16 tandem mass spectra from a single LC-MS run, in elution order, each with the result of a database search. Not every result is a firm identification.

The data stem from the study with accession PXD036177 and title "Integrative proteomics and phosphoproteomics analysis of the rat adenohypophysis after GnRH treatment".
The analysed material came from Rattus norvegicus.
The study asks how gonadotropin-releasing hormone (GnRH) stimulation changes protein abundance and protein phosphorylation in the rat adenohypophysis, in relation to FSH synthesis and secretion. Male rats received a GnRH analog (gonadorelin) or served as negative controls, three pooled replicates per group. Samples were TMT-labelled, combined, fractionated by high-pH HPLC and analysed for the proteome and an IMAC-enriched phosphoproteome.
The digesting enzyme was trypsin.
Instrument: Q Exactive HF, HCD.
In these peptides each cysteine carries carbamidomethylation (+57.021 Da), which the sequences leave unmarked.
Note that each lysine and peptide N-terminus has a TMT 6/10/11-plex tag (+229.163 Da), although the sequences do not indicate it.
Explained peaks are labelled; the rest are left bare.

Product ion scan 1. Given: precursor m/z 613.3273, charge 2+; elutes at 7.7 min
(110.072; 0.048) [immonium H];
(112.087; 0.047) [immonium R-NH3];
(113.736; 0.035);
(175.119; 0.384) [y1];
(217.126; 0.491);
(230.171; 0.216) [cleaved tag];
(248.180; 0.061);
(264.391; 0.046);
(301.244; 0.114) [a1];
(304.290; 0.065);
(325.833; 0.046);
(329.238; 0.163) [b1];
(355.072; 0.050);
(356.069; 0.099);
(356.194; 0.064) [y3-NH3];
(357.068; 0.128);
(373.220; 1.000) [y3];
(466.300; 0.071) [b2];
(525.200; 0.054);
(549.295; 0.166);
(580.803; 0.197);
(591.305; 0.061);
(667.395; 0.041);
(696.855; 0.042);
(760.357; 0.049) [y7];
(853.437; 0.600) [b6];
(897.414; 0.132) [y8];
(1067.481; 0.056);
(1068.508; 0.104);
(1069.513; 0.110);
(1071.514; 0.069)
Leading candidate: VHGNTDPTR - 90%
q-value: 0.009
From protein: U5 small nuclear ribonucleoprotein TSSC4 (Tssc4, Q5XIB1)
Protein positions: 137-145
Order taken from the database: G3-D6, P7-T8

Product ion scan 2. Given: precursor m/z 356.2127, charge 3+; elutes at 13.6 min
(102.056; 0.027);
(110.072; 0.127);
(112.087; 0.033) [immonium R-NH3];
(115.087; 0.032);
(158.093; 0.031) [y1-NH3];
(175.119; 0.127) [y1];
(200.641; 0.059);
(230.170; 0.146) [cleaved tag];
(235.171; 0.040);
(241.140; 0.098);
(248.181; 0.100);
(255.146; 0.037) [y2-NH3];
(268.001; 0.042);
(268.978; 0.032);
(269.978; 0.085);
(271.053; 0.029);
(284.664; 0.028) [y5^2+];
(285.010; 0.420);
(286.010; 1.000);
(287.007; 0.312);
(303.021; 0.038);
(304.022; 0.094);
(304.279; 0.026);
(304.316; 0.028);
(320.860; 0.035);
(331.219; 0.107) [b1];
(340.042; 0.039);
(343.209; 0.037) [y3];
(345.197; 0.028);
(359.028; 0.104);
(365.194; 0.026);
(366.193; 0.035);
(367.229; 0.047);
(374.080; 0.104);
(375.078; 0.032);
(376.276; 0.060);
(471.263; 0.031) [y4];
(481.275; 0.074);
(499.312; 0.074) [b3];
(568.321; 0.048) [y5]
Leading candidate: TPAPQAPR - 90%
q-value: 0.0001
From protein: Coiled-coil domain containing 97 (Ccdc97, D4A4L2)
Protein positions: 202-209
Order taken from the database: P2-A3, A6-P7

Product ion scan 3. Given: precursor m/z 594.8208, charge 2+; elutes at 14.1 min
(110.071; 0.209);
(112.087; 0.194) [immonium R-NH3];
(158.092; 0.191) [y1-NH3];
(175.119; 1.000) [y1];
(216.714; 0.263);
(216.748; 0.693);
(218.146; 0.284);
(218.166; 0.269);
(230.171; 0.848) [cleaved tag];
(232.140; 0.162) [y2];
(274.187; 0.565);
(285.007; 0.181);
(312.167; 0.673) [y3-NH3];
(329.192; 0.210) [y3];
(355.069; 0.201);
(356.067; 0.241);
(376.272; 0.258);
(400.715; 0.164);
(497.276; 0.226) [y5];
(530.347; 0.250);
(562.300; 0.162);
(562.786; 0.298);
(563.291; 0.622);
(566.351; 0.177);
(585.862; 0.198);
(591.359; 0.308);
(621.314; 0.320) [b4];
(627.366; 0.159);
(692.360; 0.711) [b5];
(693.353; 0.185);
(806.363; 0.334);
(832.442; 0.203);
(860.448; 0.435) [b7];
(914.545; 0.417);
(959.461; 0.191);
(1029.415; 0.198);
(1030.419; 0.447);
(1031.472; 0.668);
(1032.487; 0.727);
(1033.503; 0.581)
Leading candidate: GGNYAPAPGR - 99%
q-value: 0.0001
Order taken from the database: G1-Y4, P6-A7

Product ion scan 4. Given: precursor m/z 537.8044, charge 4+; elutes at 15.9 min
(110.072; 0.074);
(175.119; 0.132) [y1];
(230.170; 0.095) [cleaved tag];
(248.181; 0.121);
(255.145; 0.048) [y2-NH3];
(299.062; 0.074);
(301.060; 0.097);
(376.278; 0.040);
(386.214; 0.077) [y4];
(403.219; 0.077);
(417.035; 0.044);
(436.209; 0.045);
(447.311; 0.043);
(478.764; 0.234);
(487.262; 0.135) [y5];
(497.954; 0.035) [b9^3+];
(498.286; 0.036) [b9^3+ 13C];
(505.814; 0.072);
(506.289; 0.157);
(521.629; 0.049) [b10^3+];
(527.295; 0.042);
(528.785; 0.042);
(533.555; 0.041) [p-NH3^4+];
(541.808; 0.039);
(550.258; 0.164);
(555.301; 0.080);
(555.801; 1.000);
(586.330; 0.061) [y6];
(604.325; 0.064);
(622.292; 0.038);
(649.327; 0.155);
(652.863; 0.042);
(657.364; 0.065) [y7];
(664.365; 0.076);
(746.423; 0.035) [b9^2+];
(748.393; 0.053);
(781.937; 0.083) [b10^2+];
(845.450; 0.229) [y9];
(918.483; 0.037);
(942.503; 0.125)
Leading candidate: KGYRPENSTAVTGGPR - 90%
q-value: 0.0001
From protein: Activating signal cointegrator 1 complex subunit 2 (Ascc2, A0A8I6ANY1)
Protein positions: 692-707
Order taken from the database: K1-N7, S8-T9, G13-P15

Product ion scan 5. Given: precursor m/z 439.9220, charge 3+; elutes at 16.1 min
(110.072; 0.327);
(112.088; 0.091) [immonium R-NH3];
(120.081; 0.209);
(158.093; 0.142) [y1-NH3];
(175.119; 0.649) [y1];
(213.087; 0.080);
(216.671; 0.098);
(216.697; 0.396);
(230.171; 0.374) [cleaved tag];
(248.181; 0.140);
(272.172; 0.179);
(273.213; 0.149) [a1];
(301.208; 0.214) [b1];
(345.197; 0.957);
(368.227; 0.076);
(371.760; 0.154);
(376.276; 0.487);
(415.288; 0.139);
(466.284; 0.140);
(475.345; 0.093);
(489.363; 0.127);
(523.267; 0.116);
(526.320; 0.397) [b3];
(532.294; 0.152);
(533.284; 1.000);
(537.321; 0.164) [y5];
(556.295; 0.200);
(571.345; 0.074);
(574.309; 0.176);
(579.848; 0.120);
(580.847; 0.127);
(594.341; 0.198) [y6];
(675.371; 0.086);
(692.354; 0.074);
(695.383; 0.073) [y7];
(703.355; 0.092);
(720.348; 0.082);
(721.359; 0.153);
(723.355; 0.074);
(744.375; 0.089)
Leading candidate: APQPTGPPPAR - 99%
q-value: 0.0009
From protein: Eukaryotic translation initiation factor 4 gamma 1 (Eif4g1, D3ZU13)
Protein positions: 4-14
Order taken from the database: P2-Q3, P7-A10

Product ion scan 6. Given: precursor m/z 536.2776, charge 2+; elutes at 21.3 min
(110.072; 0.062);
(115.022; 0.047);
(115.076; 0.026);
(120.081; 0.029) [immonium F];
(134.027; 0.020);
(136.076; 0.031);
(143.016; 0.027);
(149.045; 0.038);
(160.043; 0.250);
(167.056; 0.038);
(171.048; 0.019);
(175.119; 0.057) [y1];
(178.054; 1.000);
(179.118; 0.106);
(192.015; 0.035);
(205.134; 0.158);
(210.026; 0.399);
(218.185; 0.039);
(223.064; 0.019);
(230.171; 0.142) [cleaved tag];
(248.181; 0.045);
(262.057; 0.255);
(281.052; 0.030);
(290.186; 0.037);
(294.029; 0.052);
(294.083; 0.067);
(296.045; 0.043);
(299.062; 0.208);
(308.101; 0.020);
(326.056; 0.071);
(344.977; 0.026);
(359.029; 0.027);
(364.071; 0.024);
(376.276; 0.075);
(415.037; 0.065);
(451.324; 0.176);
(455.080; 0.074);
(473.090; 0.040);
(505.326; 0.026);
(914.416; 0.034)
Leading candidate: TMFSSNR - 60%

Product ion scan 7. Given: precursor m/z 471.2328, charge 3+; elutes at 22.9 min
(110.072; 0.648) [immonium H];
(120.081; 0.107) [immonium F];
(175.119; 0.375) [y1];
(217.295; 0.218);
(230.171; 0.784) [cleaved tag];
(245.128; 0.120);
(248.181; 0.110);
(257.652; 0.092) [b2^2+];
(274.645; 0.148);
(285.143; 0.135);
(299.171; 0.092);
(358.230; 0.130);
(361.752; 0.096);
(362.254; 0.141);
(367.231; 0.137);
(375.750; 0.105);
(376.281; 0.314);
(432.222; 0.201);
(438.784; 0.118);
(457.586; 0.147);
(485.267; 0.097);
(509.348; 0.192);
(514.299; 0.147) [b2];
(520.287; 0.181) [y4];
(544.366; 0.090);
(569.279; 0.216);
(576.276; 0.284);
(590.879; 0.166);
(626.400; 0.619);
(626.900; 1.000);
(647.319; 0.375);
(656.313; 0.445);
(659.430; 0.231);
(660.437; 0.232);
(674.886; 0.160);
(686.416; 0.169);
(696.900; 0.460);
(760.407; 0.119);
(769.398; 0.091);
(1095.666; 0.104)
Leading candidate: FHM(+15.99)ACPTFR - 85%
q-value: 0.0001
From protein: F-box only protein 3 (Fbxo3, D4ABP9)
Protein positions: 399-407
Order taken from the database: F1-H2, M3-C5, P6-F8

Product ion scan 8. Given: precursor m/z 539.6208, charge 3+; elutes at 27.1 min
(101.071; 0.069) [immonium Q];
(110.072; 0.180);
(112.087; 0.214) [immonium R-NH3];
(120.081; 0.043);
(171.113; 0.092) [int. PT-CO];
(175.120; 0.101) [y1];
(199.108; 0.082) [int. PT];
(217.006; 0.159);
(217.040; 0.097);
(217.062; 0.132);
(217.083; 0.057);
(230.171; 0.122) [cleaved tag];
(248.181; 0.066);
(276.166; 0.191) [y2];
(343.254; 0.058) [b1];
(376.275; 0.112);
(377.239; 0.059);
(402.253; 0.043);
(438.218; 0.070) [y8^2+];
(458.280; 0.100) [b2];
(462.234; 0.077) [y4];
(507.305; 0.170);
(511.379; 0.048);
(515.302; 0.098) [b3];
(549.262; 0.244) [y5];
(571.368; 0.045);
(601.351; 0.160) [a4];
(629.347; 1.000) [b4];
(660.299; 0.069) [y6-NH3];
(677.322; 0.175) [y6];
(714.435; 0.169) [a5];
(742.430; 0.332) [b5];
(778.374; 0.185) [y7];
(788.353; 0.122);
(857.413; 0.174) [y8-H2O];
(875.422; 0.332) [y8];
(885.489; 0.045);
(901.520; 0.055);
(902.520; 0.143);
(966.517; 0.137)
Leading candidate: LDGNLPTQSGETR - 99%
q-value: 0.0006
Order taken from the database: G10-E11

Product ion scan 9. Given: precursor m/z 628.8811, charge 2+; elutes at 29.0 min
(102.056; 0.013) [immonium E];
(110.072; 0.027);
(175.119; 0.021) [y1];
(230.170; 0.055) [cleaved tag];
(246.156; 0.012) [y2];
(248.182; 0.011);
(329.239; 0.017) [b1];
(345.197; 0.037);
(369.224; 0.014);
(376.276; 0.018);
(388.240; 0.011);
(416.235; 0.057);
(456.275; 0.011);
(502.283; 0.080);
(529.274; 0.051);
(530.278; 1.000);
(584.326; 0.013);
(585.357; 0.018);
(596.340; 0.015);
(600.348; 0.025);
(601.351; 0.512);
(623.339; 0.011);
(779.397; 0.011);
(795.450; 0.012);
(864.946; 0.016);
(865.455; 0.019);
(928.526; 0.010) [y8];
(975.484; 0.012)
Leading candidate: VLLAQQEAR - 90%
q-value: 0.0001
From protein: Leukocyte receptor cluster member 1 (Leng1, D3ZER8)
Protein positions: 38-46
Order taken from the database: L2-E7

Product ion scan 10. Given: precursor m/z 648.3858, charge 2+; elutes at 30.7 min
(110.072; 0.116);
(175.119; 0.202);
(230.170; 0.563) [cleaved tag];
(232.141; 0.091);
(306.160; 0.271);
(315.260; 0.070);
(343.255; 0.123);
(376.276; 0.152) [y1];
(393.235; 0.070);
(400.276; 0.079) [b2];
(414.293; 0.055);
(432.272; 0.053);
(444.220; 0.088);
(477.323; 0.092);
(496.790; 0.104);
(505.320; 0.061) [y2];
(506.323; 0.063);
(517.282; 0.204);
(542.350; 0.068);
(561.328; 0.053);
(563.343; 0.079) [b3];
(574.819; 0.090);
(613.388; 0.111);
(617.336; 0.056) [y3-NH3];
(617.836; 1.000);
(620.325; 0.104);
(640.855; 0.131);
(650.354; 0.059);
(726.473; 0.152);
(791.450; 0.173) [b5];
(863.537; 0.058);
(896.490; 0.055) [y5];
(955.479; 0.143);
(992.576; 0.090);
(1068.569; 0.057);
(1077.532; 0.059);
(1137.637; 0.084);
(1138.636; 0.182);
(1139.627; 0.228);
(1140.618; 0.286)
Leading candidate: GLYVEEK - 90%
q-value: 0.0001
From protein: Elongation factor-like GTPase 1 (Efl1, A6JCK4)
Protein positions: 1106-1112
Order taken from the database: G1-L2, V4-E5
Probably co-isolated: LAQALHEMR [z=2] - 175.119: y1 | 306.160: y2 | 414.293: b2 | 542.350: b3 | 613.388: b4 | 726.473: b5 | 955.479: y8 | 992.576: b7

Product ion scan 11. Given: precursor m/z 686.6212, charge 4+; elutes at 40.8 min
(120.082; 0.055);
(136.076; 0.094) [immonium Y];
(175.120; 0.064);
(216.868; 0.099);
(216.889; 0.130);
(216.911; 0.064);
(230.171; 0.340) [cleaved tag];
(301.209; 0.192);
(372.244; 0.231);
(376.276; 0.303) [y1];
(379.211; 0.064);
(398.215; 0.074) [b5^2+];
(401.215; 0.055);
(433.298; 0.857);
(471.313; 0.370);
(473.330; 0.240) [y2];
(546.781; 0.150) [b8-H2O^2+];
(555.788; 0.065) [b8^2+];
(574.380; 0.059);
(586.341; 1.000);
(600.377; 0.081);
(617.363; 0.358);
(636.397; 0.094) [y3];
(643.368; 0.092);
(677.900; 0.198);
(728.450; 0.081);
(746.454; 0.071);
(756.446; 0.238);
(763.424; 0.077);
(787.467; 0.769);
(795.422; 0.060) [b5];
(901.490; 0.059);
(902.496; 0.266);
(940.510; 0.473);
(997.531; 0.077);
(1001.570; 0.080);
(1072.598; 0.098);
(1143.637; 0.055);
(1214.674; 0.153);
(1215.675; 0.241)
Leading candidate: LHDAELDSVPASTVNTEVYPK - 90%
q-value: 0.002
From protein: Synaptosomal-associated protein 29 (Snap29, Q9Z2P6)
Protein positions: 170-190
Order taken from the database: L1-E5, L6-S8, V9-V18

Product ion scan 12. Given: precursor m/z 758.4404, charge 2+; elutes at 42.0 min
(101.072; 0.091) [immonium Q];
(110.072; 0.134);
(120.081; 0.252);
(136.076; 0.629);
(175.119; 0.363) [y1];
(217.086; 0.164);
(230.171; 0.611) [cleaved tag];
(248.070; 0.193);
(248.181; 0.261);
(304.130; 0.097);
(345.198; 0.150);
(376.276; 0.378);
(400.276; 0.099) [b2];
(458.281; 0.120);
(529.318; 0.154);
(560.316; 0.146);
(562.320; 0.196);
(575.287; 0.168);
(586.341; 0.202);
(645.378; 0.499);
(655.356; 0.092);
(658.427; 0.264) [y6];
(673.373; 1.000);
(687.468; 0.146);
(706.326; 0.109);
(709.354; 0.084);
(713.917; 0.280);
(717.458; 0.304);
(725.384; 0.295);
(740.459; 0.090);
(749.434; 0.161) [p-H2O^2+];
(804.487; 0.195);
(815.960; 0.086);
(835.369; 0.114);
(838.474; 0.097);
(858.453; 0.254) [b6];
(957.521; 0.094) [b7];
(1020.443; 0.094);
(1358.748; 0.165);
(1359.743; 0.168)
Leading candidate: GLSQQDVISALR - 90%
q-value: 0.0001
From protein: Tyrosine-protein phosphatase non-receptor type 13 (Ptpn13, G3V9S3)
Protein positions: 1559-1570
Order taken from the database: G1-L2, S3-D6, I8-L11

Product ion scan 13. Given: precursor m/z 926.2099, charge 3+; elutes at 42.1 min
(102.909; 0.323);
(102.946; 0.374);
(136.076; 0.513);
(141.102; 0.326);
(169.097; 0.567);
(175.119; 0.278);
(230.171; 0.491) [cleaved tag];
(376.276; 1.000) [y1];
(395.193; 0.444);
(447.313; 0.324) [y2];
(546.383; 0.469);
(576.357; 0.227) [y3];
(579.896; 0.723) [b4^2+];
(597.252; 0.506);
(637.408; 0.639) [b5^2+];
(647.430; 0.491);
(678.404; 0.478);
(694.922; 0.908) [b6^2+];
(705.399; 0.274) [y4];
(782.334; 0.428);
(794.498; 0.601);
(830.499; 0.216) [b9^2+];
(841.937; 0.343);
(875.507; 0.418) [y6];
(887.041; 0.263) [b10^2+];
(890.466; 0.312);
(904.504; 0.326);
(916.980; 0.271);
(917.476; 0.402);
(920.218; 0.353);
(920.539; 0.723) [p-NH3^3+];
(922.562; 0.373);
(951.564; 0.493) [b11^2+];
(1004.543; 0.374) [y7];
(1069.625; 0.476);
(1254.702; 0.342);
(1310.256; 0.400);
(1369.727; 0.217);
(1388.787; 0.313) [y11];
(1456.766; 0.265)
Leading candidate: KKVDDDLGTIEGLEEAK - 99%
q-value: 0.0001
From protein: Myosin-10 (Myh10, Q9JLT0)
Protein positions: 1378-1394
Order taken from the database: K1-D4, L7-T9, G12-L13

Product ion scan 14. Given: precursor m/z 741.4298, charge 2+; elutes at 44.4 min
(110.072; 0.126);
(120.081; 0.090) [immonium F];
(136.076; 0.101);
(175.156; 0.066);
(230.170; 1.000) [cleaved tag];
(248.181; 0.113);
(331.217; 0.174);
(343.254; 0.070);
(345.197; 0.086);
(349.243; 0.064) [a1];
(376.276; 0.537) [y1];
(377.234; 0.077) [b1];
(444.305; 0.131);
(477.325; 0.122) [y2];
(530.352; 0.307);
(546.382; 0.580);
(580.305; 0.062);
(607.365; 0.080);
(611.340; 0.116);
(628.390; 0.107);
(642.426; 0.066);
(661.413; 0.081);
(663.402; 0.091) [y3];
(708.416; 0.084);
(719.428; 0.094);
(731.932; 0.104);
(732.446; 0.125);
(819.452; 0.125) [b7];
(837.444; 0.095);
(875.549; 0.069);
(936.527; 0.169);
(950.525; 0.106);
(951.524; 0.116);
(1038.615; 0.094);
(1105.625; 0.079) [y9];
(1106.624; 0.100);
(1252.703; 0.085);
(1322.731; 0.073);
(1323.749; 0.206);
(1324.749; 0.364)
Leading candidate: FGGSAGLWTK - 90%
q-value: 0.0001
From protein: Olfactomedin-like protein 3 (Olfml3, B0BNI5)
Protein positions: 151-160
Order taken from the database: G2-L7
Probably co-isolated: TIYTIDGLK [z=2] - 444.305: b2 | 546.382: y3 | 607.365: b3 | 708.416: b4 | 936.527: b6 | 1106.624: b8

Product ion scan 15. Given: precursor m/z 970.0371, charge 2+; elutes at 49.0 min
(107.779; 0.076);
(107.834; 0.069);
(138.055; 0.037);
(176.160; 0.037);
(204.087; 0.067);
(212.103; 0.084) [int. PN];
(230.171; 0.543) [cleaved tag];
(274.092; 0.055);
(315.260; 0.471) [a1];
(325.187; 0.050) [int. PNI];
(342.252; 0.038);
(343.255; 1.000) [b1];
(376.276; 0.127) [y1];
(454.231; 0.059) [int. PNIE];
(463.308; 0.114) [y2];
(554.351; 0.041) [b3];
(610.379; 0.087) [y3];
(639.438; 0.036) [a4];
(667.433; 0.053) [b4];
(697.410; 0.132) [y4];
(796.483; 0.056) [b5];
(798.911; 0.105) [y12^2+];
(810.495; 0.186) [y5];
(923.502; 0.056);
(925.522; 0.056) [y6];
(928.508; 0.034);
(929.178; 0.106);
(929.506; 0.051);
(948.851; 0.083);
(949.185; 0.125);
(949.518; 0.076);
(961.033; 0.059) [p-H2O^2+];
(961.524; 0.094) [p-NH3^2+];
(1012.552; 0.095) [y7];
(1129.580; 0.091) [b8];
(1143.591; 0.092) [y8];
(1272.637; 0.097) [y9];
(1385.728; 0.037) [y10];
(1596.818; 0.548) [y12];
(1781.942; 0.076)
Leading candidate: IPNIEMSDLSFSK - 99%
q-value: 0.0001
From protein: Beta-2-microglobulin (B2m, P07151)
Protein positions: 66-78
Order taken from the database: P2-N3

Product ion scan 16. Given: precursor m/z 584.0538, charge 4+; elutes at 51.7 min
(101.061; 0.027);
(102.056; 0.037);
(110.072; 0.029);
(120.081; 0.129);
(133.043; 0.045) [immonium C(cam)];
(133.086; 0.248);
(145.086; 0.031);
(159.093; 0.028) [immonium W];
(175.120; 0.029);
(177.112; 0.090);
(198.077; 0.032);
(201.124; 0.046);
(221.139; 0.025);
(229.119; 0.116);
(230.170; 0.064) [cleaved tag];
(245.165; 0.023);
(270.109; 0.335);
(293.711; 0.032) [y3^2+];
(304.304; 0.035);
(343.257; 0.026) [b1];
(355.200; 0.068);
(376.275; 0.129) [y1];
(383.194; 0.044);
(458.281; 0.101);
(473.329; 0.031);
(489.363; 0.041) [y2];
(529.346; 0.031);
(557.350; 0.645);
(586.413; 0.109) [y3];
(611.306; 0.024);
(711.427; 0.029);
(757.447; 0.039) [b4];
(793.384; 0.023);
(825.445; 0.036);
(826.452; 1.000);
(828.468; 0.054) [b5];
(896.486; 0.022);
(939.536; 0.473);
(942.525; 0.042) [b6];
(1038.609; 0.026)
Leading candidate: LWLDANPWDCSCPLK - 90%
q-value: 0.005
From protein: Insulin-like growth factor-binding protein complex acid labile subunit (Igfals, P35859)
Protein positions: 530-544
Order taken from the database: W2-D4, P7-C12